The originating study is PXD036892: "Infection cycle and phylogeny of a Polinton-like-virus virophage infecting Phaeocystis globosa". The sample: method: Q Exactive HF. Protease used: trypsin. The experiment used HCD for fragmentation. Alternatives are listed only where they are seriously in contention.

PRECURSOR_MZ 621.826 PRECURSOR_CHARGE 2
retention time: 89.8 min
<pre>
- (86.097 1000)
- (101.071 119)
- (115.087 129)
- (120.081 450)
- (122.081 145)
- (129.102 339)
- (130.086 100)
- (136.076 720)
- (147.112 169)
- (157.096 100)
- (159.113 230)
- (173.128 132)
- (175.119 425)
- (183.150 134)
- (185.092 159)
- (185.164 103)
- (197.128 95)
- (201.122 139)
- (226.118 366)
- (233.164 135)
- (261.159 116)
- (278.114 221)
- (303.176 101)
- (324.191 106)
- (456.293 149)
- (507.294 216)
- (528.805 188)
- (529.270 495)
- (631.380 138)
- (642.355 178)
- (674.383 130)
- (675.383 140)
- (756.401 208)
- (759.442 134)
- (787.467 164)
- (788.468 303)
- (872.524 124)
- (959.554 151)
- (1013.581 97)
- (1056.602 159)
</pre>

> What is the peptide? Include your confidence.
(pyro)-QLVYNLPEQR - near certain

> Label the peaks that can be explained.
86.097 [immonium L/I] | 101.071 [immonium Q] | 136.076 [immonium Y] | 175.119 [y1] | 197.128 [a2] | 303.176 [y2] | 324.191 [b3] | 529.270 [y4] | 642.355 [y5] | 756.401 [y6]

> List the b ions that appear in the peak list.
b3.